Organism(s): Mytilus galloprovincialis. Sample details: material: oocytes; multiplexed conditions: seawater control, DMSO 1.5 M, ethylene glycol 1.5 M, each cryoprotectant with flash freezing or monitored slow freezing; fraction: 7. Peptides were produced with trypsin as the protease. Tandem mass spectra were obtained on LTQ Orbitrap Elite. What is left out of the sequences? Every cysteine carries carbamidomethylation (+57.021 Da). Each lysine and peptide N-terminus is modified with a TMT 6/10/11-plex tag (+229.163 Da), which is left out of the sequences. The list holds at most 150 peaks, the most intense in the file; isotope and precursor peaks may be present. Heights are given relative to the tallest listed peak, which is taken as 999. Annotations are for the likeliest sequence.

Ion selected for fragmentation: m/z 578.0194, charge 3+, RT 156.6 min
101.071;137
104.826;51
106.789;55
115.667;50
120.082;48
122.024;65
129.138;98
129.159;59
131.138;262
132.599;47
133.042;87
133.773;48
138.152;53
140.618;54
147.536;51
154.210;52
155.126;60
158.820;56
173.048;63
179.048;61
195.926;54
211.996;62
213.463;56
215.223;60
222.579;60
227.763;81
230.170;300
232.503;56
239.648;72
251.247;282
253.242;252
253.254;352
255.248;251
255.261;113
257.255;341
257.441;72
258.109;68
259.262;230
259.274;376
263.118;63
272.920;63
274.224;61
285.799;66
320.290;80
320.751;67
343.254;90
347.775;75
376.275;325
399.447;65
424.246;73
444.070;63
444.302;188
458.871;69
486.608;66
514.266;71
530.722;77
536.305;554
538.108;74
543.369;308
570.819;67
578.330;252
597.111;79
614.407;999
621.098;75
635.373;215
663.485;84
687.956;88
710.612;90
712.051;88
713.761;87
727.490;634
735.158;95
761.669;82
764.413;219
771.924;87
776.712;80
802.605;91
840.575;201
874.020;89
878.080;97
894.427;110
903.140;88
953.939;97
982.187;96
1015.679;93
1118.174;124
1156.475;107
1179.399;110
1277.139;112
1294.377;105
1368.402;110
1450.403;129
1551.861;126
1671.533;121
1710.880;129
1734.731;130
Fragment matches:
376.275 y1 +K
536.305 y2 +C
635.373 y3 +V
764.413 y4 +E
343.254 b1 +L
444.302 b2 +T
543.369 b3 +V
614.407 b4 +A
727.490 b5 +L
840.575 b6 +L
101.071 imm(Q)
133.042 imm(C(cam))
230.170 whole tag
129.138 tag reporter
131.138 tag reporter
Assignment: LTVALLQEVCK
Assignment confidence: secure, 99%
Next best: none
PTMs: only the fixed ones
Theoretical neutral mass: 1731.0370 Da
Error: -0.4 ppm
Bonds covered: 10 of 10
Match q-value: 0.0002
Protein: DNA helicase (MGAL_10B081820, A0A8B6G8E2)
Taxon: Mytilus galloprovincialis
Neutral mass: 1731.036 Da
Stretches of unproven order: none